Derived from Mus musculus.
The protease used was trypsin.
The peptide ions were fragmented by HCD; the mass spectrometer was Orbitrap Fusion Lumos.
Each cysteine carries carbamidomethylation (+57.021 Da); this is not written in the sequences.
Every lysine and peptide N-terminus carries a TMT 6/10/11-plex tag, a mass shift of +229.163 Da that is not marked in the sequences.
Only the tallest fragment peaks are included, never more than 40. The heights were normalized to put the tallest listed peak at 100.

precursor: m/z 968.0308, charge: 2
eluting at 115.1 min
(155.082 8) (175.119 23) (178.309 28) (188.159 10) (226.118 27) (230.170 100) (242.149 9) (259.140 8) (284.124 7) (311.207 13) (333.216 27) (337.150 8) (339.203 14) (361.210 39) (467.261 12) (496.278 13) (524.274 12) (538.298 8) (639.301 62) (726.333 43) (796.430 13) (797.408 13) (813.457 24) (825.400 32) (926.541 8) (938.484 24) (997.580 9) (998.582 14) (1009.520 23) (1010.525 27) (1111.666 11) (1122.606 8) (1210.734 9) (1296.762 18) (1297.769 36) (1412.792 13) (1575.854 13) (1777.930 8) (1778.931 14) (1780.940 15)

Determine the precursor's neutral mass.
1934.047 Da, the result of (m/z minus 1.00728) times 2.

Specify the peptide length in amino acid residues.
It contains 16 residues.

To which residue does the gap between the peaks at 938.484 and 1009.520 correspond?
The gap is 71.036, which matches alanine (A), residue mass 71.037.

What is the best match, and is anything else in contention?
1. MYDSVLALPGALQATR [99%]

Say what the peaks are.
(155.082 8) [int. PG] (175.119 23) [y(1)] (178.309 28) [?] (188.159 10) [?] (226.118 27) [int. PGA] (230.170 100) [whole tag] (242.149 9) [int. LQ] (259.140 8) [y(2)-NH3] (284.124 7) [?] (311.207 13) [?] (333.216 27) [a(1)] (337.150 8) [?] (339.203 14) [int. ALPG] (361.210 39) [b(1)] (467.261 12) [int. PGALQ] (496.278 13) [a(2)] (524.274 12) [b(2)] (538.298 8) [int. PGALQA] (639.301 62) [b(3)] (726.333 43) [b(4)] (796.430 13) [y(8)-NH3] (797.408 13) [a(5)] (813.457 24) [y(8)] (825.400 32) [b(5)] (926.541 8) [y(9)] (938.484 24) [b(6)] (997.580 9) [y(10)] (998.582 14) [?] (1009.520 23) [b(7)] (1010.525 27) [b(7) 13C] (1111.666 11) [?] (1122.606 8) [b(8)] (1210.734 9) [?] (1296.762 18) [y(13)] (1297.769 36) [?] (1412.792 13) [?] (1575.854 13) [?] (1777.930 8) [?] (1778.931 14) [?] (1780.940 15) [?]

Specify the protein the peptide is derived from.
Claudin-7 (Cldn7, Q9Z261), residues 66 to 81.

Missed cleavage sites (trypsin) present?
The peptide contains none.